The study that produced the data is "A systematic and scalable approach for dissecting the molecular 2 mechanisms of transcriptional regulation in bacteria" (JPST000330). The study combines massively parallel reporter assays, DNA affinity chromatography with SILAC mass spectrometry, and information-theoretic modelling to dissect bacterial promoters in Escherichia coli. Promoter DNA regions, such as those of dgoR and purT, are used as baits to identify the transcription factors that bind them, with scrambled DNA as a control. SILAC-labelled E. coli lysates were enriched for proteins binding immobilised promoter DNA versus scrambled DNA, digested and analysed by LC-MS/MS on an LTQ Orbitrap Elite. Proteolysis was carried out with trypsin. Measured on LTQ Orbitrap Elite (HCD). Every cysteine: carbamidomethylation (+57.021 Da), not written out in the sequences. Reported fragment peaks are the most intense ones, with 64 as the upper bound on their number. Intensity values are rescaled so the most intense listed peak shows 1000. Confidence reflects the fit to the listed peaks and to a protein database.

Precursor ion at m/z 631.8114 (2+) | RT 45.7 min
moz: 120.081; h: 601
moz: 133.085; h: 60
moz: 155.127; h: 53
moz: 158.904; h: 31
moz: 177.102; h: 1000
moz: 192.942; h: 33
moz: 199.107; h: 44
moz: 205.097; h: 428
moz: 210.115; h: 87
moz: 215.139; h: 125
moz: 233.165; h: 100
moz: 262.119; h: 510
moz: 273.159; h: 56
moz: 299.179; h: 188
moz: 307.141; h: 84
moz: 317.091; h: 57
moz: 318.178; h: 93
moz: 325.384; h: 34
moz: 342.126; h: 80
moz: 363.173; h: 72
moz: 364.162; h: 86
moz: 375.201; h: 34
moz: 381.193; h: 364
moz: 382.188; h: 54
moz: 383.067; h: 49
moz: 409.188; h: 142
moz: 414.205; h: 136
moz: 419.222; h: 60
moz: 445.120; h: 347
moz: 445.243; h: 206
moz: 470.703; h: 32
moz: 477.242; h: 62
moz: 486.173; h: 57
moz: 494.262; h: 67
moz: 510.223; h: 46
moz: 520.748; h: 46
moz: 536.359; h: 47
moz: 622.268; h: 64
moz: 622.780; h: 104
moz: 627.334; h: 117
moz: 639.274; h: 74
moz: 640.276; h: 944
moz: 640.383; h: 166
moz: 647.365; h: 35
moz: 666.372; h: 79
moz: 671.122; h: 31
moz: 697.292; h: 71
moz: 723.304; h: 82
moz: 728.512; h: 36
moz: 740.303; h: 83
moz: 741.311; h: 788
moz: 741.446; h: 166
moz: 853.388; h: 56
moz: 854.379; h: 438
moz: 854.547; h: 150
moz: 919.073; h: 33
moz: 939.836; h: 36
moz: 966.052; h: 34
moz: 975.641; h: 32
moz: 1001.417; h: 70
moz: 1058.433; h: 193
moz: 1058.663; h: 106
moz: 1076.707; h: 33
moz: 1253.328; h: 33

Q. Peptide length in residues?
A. A total of 12 residues.

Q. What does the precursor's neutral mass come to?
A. The m/z less the proton mass (1.00728), all multiplied by 2, is 1261.608 Da.

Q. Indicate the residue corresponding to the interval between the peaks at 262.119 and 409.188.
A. The two peaks differ by 147.069; this matches phenylalanine (F), residue mass 147.068.

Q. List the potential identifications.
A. GFGFITPEDGSK[Label:13C(6)15N(2)], secure

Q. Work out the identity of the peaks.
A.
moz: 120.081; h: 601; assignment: imm. F
moz: 133.085; h: 60; assignment: ?
moz: 155.127; h: 53; assignment: y1
moz: 158.904; h: 31; assignment: ?
moz: 177.102; h: 1000; assignment: a2
moz: 192.942; h: 33; assignment: ?
moz: 199.107; h: 44; assignment: ?
moz: 205.097; h: 428; assignment: b2
moz: 210.115; h: 87; assignment: ?
moz: 215.139; h: 125; assignment: ?
moz: 233.165; h: 100; assignment: ?
moz: 262.119; h: 510; assignment: b3
moz: 273.159; h: 56; assignment: ?
moz: 299.179; h: 188; assignment: y3
moz: 307.141; h: 84; assignment: ?
moz: 317.091; h: 57; assignment: ?
moz: 318.178; h: 93; assignment: internal GFI
moz: 325.384; h: 34; assignment: ?
moz: 342.126; h: 80; assignment: internal PED
moz: 363.173; h: 72; assignment: ?
moz: 364.162; h: 86; assignment: ?
moz: 375.201; h: 34; assignment: ?
moz: 381.193; h: 364; assignment: a4
moz: 382.188; h: 54; assignment: ?
moz: 383.067; h: 49; assignment: ?
moz: 409.188; h: 142; assignment: b4
moz: 414.205; h: 136; assignment: y4
moz: 419.222; h: 60; assignment: ?
moz: 445.120; h: 347; assignment: ?
moz: 445.243; h: 206; assignment: ?
moz: 470.703; h: 32; assignment: ?
moz: 477.242; h: 62; assignment: ?
moz: 486.173; h: 57; assignment: ?
moz: 494.262; h: 67; assignment: ?
moz: 510.223; h: 46; assignment: ?
moz: 520.748; h: 46; assignment: ?
moz: 536.359; h: 47; assignment: ?
moz: 622.268; h: 64; assignment: ?
moz: 622.780; h: 104; assignment: ?
moz: 627.334; h: 117; assignment: ?
moz: 639.274; h: 74; assignment: ?
moz: 640.276; h: 944; assignment: ?
moz: 640.383; h: 166; assignment: ?
moz: 647.365; h: 35; assignment: ?
moz: 666.372; h: 79; assignment: ?
moz: 671.122; h: 31; assignment: ?
moz: 697.292; h: 71; assignment: ?
moz: 723.304; h: 82; assignment: ?
moz: 728.512; h: 36; assignment: ?
moz: 740.303; h: 83; assignment: ?
moz: 741.311; h: 788; assignment: ?
moz: 741.446; h: 166; assignment: ?
moz: 853.388; h: 56; assignment: ?
moz: 854.379; h: 438; assignment: ?
moz: 854.547; h: 150; assignment: ?
moz: 919.073; h: 33; assignment: ?
moz: 939.836; h: 36; assignment: ?
moz: 966.052; h: 34; assignment: ?
moz: 975.641; h: 32; assignment: ?
moz: 1001.417; h: 70; assignment: ?
moz: 1058.433; h: 193; assignment: ?
moz: 1058.663; h: 106; assignment: ?
moz: 1076.707; h: 33; assignment: ?
moz: 1253.328; h: 33; assignment: ?

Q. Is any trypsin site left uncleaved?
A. It has none.

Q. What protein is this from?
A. Cold shock-like protein CspE (cspE, P0A974), residues 16 to 27.

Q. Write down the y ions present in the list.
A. y1, y3 and y4.

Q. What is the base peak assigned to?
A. m/z: 177.102 | Ion: a2 | Description: the first 2 residues (GF), charge 1+, minus CO